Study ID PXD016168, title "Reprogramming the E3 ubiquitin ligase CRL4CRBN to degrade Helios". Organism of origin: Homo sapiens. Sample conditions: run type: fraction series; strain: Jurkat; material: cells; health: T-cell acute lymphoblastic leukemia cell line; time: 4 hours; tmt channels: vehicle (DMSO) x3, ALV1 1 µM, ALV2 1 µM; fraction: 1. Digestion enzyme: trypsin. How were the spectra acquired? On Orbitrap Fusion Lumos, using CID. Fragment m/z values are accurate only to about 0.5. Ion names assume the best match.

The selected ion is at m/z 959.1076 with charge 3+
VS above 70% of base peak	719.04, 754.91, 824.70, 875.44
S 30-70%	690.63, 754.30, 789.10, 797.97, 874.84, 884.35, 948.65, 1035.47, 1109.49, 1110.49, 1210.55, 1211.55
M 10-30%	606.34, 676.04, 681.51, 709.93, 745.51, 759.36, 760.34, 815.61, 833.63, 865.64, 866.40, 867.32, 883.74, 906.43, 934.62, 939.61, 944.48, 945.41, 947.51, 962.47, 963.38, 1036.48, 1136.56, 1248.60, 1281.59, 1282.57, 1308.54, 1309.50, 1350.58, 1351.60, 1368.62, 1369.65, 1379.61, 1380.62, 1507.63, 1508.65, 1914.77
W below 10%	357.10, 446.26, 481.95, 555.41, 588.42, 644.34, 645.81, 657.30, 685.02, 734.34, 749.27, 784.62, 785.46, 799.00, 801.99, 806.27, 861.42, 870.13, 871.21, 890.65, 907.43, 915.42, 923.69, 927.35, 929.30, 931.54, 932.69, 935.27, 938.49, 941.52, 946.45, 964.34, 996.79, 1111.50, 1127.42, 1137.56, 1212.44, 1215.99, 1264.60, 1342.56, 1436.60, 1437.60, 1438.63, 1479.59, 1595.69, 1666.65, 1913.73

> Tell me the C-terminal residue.
The residue is arginine (R).

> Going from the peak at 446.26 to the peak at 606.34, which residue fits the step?
With a residue mass of 160.03, cysteine (C) with carbamidomethylation matches the gap of 160.08.

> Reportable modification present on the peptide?
Modified: yes (a TMT 6/10/11-plex tag on the N-terminus and carbamidomethylation on C21).

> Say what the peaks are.
446.26 y4
606.34 y5
734.34 y6
962.47 y8
481.95 y8 2+
1109.49 y9
555.41 y9 2+
1210.55 y10
1281.59 y11
1368.62 y12
685.02 y12 2+
784.62 y15 2+
644.34 b4
759.36 b5
906.43 b6
1035.47 b7
1136.56 b8
1308.54 b10
1379.61 b11
1436.60 b12
719.04 b12 2+
1507.63 b13
754.30 b13 2+
797.97 b14 2+
884.35 b16 2+
1913.73 b17
1215.99 b21 2+
944.48 y8-H2O
945.41 y8-NH3
1264.60 y11-NH3
676.04 y12-H2O 2+
861.42 y17-H2O 2+
709.93 b12-H2O 2+
745.51 b13-H2O 2+
789.10 b14-H2O 2+
824.70 b15-H2O 2+
874.84 b16-H2O 2+
948.65 b17-H2O 2+
907.43 b6 isotope
946.45 y8-NH3 isotope
1036.48 b7 isotope
1110.49 y9 isotope
1137.56 b8 isotope
1211.55 y10 isotope
1282.57 y11 isotope
1369.65 y12 isotope
1380.62 b11 isotope
1437.60 b12 isotope
1508.65 b13 isotope

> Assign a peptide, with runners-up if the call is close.
1) (tmt)-ADDLDFETGDAGASATFPMQC(cam)SALR | 99%

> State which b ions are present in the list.
b4, b5, b6, b7, b8, b10, b11, b12, b13, b14, b16, b17 and b21.

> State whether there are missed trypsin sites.
No.